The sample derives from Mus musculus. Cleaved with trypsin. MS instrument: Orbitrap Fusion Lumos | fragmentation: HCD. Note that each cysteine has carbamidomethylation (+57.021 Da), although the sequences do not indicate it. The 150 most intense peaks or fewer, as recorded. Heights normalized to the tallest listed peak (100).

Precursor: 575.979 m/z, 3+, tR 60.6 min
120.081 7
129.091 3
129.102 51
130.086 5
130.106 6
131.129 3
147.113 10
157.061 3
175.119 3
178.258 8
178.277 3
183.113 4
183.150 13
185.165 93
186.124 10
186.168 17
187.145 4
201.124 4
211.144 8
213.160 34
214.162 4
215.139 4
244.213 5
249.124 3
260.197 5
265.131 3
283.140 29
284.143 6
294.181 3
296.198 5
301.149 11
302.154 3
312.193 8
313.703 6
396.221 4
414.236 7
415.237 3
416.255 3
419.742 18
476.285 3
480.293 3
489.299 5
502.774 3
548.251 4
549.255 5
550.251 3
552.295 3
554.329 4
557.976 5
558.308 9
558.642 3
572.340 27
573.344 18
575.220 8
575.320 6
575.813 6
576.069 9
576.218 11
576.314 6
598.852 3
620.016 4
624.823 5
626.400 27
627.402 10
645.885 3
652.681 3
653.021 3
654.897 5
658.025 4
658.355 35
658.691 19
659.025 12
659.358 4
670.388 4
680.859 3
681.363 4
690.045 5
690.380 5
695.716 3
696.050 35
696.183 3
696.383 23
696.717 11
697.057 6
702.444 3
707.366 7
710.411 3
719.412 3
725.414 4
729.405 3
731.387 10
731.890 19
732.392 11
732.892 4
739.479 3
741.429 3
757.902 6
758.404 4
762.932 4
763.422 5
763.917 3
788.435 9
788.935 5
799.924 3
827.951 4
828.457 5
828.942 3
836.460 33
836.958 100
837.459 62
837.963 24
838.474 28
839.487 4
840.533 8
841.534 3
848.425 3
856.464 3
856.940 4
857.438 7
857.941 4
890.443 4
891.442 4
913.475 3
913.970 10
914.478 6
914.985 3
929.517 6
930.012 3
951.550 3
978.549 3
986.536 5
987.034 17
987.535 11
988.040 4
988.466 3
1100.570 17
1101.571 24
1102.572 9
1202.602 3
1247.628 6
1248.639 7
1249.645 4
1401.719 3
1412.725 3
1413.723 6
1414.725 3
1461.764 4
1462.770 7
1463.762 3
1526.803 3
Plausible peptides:
* GGSSEIAFHTIPLIQR [90%]
PTMs: none; Molecular formula: C77H124N22O23; Matched intensity: 7%; Bonds covered: 8 of 15; Protein's organism: Mus musculus; Order not fixed by the main ion series: G1-S3, I6-F8, P12-Q15
Fragment annotation:
immonium F: 120.081
y1: 175.119
y5++: 313.703
y8-H2O++: 480.293
y8++: 489.299
y5: 626.400
y5 iso1: 627.402
y11-H2O++: 645.885
y11++: 654.897
y12-H2O++: 710.411
y12++: 719.412
y6: 739.479
y13++: 762.932
y7: 840.533
y7 iso1: 841.534